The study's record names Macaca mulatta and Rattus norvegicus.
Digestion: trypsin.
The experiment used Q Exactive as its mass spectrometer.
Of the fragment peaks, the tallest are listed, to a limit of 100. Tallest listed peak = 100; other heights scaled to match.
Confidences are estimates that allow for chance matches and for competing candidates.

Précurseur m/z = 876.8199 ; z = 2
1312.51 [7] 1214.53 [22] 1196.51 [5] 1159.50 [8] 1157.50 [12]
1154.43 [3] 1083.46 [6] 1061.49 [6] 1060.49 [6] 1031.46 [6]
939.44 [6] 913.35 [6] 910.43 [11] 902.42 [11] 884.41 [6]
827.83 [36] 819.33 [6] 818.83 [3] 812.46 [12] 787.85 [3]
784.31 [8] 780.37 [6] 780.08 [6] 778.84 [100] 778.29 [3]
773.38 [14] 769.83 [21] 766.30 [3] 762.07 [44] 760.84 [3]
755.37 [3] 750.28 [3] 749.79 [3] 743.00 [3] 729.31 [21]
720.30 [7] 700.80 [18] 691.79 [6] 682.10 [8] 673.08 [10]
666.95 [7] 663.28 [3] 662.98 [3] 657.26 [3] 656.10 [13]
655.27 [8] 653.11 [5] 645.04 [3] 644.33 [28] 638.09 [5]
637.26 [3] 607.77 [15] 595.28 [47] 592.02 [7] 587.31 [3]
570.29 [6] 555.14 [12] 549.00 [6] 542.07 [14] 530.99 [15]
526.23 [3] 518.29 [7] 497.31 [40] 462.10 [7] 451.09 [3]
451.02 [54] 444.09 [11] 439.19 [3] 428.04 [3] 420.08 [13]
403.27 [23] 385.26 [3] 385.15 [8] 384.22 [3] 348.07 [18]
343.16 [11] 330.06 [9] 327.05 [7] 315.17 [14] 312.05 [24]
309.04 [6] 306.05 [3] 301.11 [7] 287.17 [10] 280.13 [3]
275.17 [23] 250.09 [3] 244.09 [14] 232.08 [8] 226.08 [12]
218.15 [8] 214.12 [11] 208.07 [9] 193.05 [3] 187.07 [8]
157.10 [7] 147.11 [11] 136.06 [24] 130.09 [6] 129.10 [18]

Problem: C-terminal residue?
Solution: Residue: lysine (K).

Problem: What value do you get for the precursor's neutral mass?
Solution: It comes to 1751.625 Da, via (m/z − 1.00728) × 2.

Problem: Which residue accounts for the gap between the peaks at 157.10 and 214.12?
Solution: The gap amounts to 57.02; the matching residue is glycine (G) at residue mass 57.02.

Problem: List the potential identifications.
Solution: VGGEGGS[Phospho]EEEGS[Phospho]DKGAK, confident, 99%

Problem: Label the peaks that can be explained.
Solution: 129.10 is a2 | 130.09 is y1-NH3 | 147.11 is y1 | 157.10 is b2 | 214.12 is b3 | 218.15 is y2 | 226.08 is internal-GGE-H2O | 244.09 is internal-GGE | 275.17 is y3 | 301.11 is internal-GGEG | 315.17 is a4 | 343.16 is b4 | 385.26 is y4-H2O | 403.27 is y4 | 439.19 is b6-H2O | 518.29 is y5 | 526.23 is b7-H3PO4 | 555.14 is internal-S[Phospho]EEE | 587.31 is y6-H3PO4 | 644.33 is y7-H3PO4 | 655.27 is b8-H3PO4 | 749.79 is y15-H3PO4++ | 773.38 is y8-H3PO4 | 784.31 is b9-H3PO4 | 827.83 is precursor-H3PO4++ | 902.42 is y9-H3PO4 | 913.35 is b10-H3PO4 | 1031.46 is y10-H3PO4 | 1312.51 is y13-H3PO4